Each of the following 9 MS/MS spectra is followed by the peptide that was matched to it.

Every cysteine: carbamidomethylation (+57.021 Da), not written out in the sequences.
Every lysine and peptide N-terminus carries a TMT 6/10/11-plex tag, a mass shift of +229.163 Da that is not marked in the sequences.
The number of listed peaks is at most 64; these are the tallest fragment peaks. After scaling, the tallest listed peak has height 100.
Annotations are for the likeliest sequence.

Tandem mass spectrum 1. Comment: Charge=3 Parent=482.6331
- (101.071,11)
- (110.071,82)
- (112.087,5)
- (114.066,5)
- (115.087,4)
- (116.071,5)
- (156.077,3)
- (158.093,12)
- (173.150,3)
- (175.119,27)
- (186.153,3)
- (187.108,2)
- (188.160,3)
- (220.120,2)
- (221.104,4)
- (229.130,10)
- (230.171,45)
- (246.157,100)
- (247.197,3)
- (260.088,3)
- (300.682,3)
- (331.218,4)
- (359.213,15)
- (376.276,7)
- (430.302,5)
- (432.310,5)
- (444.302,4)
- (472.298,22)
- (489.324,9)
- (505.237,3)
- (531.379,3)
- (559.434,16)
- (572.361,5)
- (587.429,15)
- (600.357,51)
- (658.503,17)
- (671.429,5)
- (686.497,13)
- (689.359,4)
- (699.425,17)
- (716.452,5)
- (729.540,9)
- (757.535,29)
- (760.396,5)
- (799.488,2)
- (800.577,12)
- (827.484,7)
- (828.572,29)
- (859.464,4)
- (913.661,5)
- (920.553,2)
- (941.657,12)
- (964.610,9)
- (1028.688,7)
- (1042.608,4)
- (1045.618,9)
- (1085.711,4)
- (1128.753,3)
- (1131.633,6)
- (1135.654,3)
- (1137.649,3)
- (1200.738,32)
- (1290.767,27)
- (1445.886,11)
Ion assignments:
175.119 → y1
246.157 → y2
505.237 → y5
689.359 → y7
760.396 → y8
859.464 → y9
587.429 → b1
686.497 → b2
757.535 → b3
828.572 → b4
941.657 → b5
1028.688 → b6
1085.711 → b7
1200.738 → b8
158.093 → y1-17
229.130 → y2-17
559.434 → a1
658.503 → a2
729.540 → a3
800.577 → a4
913.661 → a5
1445.886 → parent
260.088 → internal SGD
112.087 → immonium R-17
230.171 → intact tag
Proposed sequence: KVAALSGDAR (near certain)
Formula: C57[13C]8H114N16[15N]2O18
Theoretical neutral mass: 1444.8768 Da
Bond coverage: 9 of 9
From protein: Origin recognition complex subunit 1 (ORC1, Q13415)
Taxon: Homo sapiens

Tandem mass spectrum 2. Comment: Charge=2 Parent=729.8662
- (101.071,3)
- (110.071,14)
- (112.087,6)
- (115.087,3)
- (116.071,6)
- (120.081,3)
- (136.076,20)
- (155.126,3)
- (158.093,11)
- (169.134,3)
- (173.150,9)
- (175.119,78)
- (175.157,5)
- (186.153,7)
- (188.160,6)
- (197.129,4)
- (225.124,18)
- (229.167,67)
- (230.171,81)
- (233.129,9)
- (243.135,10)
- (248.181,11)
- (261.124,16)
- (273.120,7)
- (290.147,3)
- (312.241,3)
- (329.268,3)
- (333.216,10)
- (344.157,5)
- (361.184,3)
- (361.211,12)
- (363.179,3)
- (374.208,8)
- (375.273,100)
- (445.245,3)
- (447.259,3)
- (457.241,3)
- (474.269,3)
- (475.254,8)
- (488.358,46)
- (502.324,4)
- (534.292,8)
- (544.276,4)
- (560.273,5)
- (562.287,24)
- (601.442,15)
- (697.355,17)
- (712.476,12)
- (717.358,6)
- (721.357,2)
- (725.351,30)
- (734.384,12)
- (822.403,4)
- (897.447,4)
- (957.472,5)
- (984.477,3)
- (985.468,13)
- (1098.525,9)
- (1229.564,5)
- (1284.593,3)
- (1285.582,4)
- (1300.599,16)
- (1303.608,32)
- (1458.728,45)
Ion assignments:
175.119 → y1
290.147 → y2
361.184 → y3
474.269 → y4
734.384 → y6
897.447 → y7
984.477 → y8
1098.525 → y9
361.211 → b1
475.254 → b2
562.287 → b3
725.351 → b4
822.403 → b5
985.468 → b6
158.093 → y1-17
273.120 → y2-17
344.157 → y3-17
717.358 → y6-17
457.241 → b2-18
544.276 → b3-18
333.216 → a1
447.259 → a2
534.292 → a3
697.355 → a4
957.472 → a6
721.357 → parent-17(2+)
1458.728 → parent
374.208 → internal PYL
445.245 → internal PYLA
560.273 → internal PYLAD
112.087 → immonium R-17
136.076 → immonium Y
230.171 → intact tag
Proposed sequence: MNSYPYLADR (near certain)
Formula: C62[13C]4H100N15[15N]O19S
Theoretical neutral mass: 1457.7176 Da
Bond coverage: 9 of 9
From protein: RNA-binding protein 7 (RBM7, Q9Y580)
Taxon: Homo sapiens

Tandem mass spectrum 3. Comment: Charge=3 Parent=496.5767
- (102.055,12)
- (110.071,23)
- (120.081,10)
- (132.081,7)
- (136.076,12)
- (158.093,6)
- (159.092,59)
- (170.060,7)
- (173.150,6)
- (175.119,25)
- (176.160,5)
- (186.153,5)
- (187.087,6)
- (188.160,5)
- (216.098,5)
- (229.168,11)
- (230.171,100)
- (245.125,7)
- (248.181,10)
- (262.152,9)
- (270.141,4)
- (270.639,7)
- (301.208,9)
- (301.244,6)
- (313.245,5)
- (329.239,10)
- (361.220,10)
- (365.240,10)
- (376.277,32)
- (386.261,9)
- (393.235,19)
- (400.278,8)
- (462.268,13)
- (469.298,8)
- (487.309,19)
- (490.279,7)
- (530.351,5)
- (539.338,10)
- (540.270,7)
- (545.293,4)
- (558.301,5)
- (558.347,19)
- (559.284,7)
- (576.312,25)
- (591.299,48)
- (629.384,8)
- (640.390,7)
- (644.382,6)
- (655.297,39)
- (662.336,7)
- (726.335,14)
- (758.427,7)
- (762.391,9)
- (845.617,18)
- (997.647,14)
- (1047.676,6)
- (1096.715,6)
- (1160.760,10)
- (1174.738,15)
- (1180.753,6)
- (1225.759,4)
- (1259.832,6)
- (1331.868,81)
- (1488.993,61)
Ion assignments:
175.119 → y1
262.152 → y2
361.220 → y3
462.268 → y4
576.312 → y5
762.391 → y6
393.235 → b1
540.270 → b2
655.297 → b3
726.335 → b4
158.093 → y1-17
245.125 → y2-17
558.301 → y5-18
559.284 → y5-17
591.299 → b3-64
662.336 → b4-64
365.240 → a1
136.076 → immonium Y
159.092 → immonium W
230.171 → intact tag
Proposed sequence: YM[Oxidation]DAWNTVSR (near certain)
Formula: C62[13C]4H99N16[15N]O20S
Theoretical neutral mass: 1486.7078 Da
Bond coverage: 9 of 9
From protein: Mitochondrial import inner membrane translocase subunit Tim13 (TIMM13, Q9Y5L4)
Taxon: Homo sapiens

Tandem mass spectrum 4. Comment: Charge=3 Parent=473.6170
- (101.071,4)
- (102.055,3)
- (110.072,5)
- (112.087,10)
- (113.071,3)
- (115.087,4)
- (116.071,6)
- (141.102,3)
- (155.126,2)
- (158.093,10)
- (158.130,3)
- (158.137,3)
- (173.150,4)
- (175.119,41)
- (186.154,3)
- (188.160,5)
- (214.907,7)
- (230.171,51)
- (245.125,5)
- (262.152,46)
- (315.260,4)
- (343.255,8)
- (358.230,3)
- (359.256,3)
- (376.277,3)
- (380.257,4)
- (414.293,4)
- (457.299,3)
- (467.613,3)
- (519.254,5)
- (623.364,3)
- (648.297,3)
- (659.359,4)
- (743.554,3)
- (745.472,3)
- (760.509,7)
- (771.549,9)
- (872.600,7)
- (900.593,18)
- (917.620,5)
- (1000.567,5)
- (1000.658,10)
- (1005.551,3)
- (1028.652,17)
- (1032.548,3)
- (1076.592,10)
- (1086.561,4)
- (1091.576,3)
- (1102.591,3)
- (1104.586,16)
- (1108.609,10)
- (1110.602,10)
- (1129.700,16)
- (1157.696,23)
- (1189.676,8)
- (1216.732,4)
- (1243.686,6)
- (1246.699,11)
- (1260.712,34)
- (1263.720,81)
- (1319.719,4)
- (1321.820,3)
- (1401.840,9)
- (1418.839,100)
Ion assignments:
175.119 → y1
262.152 → y2
519.254 → y4
648.297 → y5
1005.551 → y6
1076.592 → y7
343.255 → b1
414.293 → b2
771.549 → b3
900.593 → b4
1028.652 → b5
1157.696 → b6
158.093 → y1-17
245.125 → y2-17
315.260 → a1
743.554 → a3
872.600 → a4
1000.658 → a5
1129.700 → a6
467.613 → parent-18(3+)
1418.839 → parent
101.071 → immonium Q
102.055 → immonium E
112.087 → immonium R-17
230.171 → intact tag
Proposed sequence: LAKEQESR (near certain)
Formula: C55[13C]8H109N15[15N]2O19
Theoretical neutral mass: 1417.8295 Da
Bond coverage: 7 of 7
From protein: Protein mono-ADP-ribosyltransferase PARP14 (PARP14, Q460N5)
Taxon: Homo sapiens

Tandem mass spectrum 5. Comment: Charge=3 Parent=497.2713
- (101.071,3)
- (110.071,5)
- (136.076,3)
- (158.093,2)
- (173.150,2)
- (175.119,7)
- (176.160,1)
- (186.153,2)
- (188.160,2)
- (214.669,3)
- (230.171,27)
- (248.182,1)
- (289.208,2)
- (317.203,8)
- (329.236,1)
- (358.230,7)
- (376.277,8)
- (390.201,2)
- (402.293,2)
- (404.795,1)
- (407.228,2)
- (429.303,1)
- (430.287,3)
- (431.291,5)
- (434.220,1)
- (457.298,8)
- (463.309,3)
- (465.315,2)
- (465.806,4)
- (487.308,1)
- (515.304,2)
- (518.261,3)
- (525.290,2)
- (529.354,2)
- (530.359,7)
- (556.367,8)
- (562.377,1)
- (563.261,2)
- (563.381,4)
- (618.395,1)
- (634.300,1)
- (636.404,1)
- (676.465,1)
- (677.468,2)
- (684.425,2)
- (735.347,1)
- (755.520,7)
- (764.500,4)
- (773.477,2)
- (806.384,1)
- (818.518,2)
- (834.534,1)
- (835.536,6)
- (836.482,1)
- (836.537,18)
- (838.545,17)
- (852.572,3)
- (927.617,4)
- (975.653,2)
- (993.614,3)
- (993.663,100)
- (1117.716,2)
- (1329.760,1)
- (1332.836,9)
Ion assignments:
175.119 → y1
434.220 → y3
563.261 → y4
634.300 → y5
735.347 → y6
806.384 → y7
358.230 → b1
457.298 → b2
556.367 → b3
684.425 → b4
158.093 → y1-17
429.303 → a2
101.071 → immonium Q
230.171 → intact tag
Proposed sequence: QVVQATAEQMR (very likely)
Formula: C59[13C]4H109N18[15N]O20S
Theoretical neutral mass: 1488.7922 Da
Bond coverage: 9 of 10
From protein: Ubiquitin-associated protein 2 (UBAP2, Q5T6F2)
Taxon: Homo sapiens

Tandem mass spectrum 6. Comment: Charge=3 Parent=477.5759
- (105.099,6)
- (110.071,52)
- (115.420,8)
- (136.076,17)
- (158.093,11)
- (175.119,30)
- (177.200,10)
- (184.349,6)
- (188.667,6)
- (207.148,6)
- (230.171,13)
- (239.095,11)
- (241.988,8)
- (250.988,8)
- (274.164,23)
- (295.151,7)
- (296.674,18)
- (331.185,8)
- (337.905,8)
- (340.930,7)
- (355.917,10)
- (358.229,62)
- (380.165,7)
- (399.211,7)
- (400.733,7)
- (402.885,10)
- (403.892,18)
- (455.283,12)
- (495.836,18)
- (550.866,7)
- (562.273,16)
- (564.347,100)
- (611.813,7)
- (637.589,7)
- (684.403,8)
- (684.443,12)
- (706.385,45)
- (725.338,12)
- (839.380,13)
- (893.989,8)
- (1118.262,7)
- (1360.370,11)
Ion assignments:
175.119 → y1
399.211 → y3
562.273 → y4
725.338 → y5
839.380 → y6
358.229 → b1
455.283 → b2
296.674 → b3(2+)
706.385 → b4
158.093 → y1-17
295.151 → y2-17
564.347 → a3
110.071 → immonium H
136.076 → immonium Y
230.171 → intact tag
Proposed sequence: QPHNYYSHR (near certain)
Formula: C61[13C]4H92N19[15N]O17
Theoretical neutral mass: 1429.7054 Da
Bond coverage: 7 of 8
From protein: Laminin subunit beta-3 (LAMB3, Q13751)
Taxon: Homo sapiens

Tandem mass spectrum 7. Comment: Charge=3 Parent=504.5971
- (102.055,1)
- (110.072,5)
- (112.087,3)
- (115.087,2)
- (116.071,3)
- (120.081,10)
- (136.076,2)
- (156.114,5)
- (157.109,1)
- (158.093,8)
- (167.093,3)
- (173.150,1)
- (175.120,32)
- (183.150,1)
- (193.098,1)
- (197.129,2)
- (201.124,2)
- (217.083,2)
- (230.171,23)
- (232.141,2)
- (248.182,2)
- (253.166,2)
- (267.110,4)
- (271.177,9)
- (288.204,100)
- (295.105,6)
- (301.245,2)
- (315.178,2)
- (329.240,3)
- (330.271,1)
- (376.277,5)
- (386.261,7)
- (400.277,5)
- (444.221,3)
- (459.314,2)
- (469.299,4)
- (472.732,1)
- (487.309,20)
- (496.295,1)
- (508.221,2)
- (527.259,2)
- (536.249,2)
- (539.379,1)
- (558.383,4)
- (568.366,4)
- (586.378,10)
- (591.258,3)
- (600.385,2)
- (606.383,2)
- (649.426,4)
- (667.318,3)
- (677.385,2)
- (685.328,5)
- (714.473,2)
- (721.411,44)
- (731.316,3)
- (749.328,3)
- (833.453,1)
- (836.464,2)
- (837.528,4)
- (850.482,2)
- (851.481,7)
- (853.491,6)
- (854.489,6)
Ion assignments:
175.120 → y1
232.141 → y2
508.221 → y4
329.240 → b1
400.277 → b2
487.309 → b3
586.378 → b4
157.109 → y1-18
158.093 → y1-17
315.178 → y3-64
444.221 → y4-64
591.258 → y5-64
749.328 → y7-64
469.299 → b3-18
568.366 → b4-18
301.245 → a1
459.314 → a3
558.383 → a4
102.055 → immonium E
112.087 → immonium R-17
230.171 → intact tag
Proposed sequence: VASVLGTM[Oxidation]EM[Oxidation]GR (near certain)
Formula: C59[13C]4H111N16[15N]O21S2
Theoretical neutral mass: 1510.7686 Da
Bond coverage: 7 of 11
From protein: Aflatoxin B1 aldehyde reductase member 2 (AKR7A2, O43488)
Taxon: Homo sapiens

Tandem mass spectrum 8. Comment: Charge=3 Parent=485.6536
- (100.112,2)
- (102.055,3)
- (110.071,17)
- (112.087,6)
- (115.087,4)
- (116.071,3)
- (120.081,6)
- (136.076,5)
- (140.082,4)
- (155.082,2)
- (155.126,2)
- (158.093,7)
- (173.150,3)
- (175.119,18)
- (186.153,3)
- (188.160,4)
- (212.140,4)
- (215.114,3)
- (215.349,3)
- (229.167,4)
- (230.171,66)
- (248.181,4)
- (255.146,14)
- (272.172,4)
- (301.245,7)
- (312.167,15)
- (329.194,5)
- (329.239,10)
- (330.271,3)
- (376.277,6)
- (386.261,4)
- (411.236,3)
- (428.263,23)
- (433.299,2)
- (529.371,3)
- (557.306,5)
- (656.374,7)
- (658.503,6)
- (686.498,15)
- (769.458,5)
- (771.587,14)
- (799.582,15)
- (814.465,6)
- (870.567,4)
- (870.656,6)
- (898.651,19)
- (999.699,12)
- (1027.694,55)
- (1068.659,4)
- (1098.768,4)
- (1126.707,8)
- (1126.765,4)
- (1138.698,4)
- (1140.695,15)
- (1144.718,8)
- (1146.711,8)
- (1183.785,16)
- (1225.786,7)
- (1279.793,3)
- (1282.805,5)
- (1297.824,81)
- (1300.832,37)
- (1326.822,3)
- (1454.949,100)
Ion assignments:
175.119 → y1
272.172 → y2
329.194 → y3
428.263 → y4
557.306 → y5
656.374 → y6
769.458 → y7
1126.707 → y8
329.239 → b1
686.498 → b2
799.582 → b3
898.651 → b4
1027.694 → b5
1126.765 → b6
1183.785 → b7
158.093 → y1-17
255.146 → y2-17
312.167 → y3-17
411.236 → y4-17
301.245 → a1
658.503 → a2
771.587 → a3
870.656 → a4
999.699 → a5
1098.768 → a6
1454.949 → parent
102.055 → immonium E
112.087 → immonium R-17
230.171 → intact tag
Proposed sequence: VKIVEVGPR (near certain)
Formula: C61[13C]8H121N15[15N]2O16
Theoretical neutral mass: 1453.9386 Da
Bond coverage: 8 of 8

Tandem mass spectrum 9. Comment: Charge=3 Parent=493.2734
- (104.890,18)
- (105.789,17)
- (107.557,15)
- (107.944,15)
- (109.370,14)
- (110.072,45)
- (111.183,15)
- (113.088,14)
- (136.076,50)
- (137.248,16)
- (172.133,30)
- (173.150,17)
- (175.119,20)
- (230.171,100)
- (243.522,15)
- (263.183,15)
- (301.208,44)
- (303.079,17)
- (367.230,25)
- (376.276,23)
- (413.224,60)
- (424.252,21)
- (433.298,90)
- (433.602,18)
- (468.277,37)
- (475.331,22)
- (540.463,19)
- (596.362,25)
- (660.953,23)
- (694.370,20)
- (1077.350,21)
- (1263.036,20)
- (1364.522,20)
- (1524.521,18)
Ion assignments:
376.276 → y1
433.298 → y2
596.362 → y3
367.230 → b1
468.277 → b2
694.370 → b4
110.072 → immonium H
136.076 → immonium Y
230.171 → intact tag
Proposed sequence: HTPETSYGK (near certain)
Formula: C60[13C]8H106N14[15N]2O20
Theoretical neutral mass: 1476.7978 Da
Bond coverage: 6 of 8
From protein: F-BAR and double SH3 domains protein 2 (FCHSD2, O94868)
Taxon: Homo sapiens

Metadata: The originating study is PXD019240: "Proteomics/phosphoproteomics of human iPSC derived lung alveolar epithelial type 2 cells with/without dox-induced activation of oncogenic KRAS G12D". Sample organism: Homo sapiens. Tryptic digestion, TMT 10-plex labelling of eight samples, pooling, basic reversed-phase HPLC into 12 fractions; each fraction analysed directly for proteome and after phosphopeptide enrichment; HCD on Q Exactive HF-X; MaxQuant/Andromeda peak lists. enzyme=trypsin. MS instrument: Q Exactive HF-X. Fragment peaks have been charge-reduced to 1+ wherever their charge could be determined.